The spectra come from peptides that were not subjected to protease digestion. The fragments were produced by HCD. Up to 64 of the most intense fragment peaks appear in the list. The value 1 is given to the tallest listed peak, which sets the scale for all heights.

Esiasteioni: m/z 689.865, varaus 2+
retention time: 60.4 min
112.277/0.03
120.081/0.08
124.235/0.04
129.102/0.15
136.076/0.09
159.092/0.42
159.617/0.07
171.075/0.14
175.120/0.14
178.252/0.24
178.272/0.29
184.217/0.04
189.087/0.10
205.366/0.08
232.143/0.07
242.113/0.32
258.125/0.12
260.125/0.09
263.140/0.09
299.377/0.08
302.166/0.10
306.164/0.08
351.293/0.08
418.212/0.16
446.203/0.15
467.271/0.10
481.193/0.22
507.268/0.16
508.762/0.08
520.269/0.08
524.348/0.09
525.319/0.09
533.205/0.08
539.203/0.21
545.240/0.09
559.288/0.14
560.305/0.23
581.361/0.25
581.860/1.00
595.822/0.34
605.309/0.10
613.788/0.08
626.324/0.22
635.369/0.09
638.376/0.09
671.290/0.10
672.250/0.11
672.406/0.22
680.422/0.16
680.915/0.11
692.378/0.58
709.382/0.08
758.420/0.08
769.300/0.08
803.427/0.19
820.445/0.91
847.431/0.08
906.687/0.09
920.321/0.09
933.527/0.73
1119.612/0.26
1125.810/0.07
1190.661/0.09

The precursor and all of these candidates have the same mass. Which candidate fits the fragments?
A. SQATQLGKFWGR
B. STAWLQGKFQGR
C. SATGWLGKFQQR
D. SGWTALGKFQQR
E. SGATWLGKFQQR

STAWLQGKFQGR (B). The counts of b and y ions that match are 3 for A, 16 for B, 4 for C, 1 for D and 1 for E.

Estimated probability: 99%
Peak labels: y1 175.12, y2 232.14, y4 507.27, y5 635.37, y6 692.38, y7 820.45, y8 933.53, y8^2 467.27, y9 1119.61, y9^2 560.31, y10 1190.66, y10^2 595.82, b2 189.09, b3 260.13, b4 446.20, b5 559.29, y7-NH3 803.43, b2-H2O 171.08, b3-H2O 242.11, a4 418.21, internal AW 258.13, immonium F 120.08, immonium W 159.09